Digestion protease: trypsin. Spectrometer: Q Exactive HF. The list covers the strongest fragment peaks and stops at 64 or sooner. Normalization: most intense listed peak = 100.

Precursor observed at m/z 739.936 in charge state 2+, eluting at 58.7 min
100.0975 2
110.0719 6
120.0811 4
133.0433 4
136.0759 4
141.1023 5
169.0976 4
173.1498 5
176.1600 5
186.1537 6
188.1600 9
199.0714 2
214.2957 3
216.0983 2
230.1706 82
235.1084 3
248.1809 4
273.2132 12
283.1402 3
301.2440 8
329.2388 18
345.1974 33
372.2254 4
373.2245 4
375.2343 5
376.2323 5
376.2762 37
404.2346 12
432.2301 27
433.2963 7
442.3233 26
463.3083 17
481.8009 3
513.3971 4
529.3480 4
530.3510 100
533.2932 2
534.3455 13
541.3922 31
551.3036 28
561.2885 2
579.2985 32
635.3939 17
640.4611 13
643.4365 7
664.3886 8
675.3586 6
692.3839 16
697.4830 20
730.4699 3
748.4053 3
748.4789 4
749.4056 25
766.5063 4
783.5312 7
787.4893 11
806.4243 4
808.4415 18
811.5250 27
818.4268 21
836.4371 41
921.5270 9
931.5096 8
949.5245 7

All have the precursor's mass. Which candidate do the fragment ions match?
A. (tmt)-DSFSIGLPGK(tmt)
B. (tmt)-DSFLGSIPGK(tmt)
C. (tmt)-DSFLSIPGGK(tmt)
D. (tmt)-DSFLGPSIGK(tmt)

B: (tmt)-DSFLGSIPGK(tmt). Count of matched b and y ions: 9 for A, 13 for B, 7 for C and 9 for D.

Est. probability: 99%
Interpreted peaks:
120.0811,Imm-F
230.1706,whole tag
235.1084,int(SF)
345.1974,b1
376.2762,y1
404.2346,a2
432.2301,b2
433.2963,y2
530.3510,y3
551.3036,a3
561.2885,b3-18
579.2985,b3
643.4365,y4
664.3886,a4
692.3839,b4
730.4699,y5
749.4056,b5
787.4893,y6
808.4415,a6
818.4268,b6-18
836.4371,b6
921.5270,a7
931.5096,b7-18
949.5245,b7